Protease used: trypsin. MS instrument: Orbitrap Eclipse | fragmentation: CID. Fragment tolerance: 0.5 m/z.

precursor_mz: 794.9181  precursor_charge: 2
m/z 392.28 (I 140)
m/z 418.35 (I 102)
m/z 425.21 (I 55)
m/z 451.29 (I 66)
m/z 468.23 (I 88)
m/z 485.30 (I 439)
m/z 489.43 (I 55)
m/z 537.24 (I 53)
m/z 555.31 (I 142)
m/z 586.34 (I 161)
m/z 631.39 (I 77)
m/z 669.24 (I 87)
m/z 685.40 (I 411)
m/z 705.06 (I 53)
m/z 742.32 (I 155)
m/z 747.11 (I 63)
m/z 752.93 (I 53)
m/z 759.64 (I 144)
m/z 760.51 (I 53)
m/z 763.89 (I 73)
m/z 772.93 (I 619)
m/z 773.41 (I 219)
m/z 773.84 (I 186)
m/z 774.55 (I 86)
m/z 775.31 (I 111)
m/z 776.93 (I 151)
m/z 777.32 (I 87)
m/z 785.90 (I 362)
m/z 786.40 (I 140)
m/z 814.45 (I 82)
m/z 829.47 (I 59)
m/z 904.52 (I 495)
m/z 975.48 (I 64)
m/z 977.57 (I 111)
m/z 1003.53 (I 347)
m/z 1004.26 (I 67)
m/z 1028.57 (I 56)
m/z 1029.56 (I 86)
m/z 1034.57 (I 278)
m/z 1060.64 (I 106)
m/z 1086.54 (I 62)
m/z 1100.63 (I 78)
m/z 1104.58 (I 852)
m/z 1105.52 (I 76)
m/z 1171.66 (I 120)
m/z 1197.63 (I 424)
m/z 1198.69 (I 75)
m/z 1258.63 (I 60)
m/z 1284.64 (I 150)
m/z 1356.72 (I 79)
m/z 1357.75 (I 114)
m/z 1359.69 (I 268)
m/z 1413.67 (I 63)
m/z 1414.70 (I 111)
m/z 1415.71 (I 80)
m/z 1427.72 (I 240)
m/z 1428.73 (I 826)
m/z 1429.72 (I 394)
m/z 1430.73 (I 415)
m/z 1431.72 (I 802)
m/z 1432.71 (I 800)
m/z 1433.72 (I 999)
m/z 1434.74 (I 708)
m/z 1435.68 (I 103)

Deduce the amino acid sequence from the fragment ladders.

Neutral mass 1587.822 Da (precursor m/z 794.9181, 2+).

We read the y series from the C-terminus, starting from water plus a proton (19.018):
y(n) 485.30: +466.28 = an unread stretch
y(n) 586.34: +101.04 = T
y(n) 685.40: +99.06 = V
y(n) 814.45: +129.05 = E
y(n) 977.57: +163.12 = Y
y(n) 1034.57: +57.00 = G
y(n) 1197.63: +163.06 = Y
How far from the last y ion to MH+? 391.20 = S with the terminal +304.21

Beginning at a proton (1.007), read the b ions from the N-terminus:
b1 392.28: +391.27 = S with the terminal +304.21
b2 555.31: +163.03 = Y
b4 775.31: +220.00 = a gap, perhaps G + Y
b5 904.52: +129.21 = E
b6 1003.53: +99.01 = V
b7 1104.58: +101.05 = T
b9 1258.63: +154.05 = a gap, perhaps G + P
b10 1357.75: +99.12 = V
b11 1414.70: +56.95 = G
Step from the final b ion to the whole peptide (MH+ - H2O): 156.12 = R

Putting the steps together: (tmtpro)-SYGYEVT[154.05]VGR. This is not a full sequence.

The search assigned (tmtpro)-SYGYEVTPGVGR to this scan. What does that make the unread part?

PG accounts for the 154.05 gap (calc. 154.074).
Its calculated mass is 1587.822 Da, and the precursor gives 1587.822.

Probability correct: 99%
Ion assignments:
m/z 392.28: b1
m/z 468.23: y5-NH3
m/z 485.30: y5
m/z 489.43: y9++
m/z 537.24: b2-H2O
m/z 555.31: b2
m/z 586.34: y6
m/z 685.40: y7
m/z 775.31: b4
m/z 785.90: parent-H2O++
m/z 814.45: y8
m/z 904.52: b5
m/z 975.48: a6
m/z 977.57: y9
m/z 1003.53: b6
m/z 1034.57: y10
m/z 1086.54: b7-H2O
m/z 1104.58: b7
m/z 1105.52: b7 isotope
m/z 1197.63: y11
m/z 1198.69: y11 isotope
m/z 1258.63: b9
m/z 1357.75: b10
m/z 1414.70: b11
m/z 1415.71: b11 isotope